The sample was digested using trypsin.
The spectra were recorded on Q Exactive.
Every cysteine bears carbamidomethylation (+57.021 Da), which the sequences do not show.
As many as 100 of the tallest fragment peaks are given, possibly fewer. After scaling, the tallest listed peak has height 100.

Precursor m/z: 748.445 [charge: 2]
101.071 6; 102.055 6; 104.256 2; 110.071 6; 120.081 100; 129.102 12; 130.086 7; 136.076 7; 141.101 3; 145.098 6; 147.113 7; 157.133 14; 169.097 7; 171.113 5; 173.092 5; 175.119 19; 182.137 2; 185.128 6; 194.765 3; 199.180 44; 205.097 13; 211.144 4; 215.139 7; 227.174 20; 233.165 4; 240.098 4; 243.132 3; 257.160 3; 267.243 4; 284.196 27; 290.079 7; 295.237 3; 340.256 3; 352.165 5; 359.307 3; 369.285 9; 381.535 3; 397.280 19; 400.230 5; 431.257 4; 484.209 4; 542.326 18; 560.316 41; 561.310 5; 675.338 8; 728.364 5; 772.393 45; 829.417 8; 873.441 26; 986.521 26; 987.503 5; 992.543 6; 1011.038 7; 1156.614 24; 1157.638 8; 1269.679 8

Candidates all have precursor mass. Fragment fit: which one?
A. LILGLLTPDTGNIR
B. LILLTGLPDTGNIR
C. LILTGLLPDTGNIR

The answer is A, LILGLLTPDTGNIR. How many b and y ions does each candidate match? 10 for A, 7 for B and 7 for C.

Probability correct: 0.99
Matched peaks:
171.113	internal LG
175.119	y1
199.180	a2
215.139	internal LT
227.174	b2
284.196	internal ILG
340.256	b3
369.285	a4
397.280	b4
560.316	y5
675.338	y6
772.393	y7
873.441	y8
986.521	y9
1156.614	y11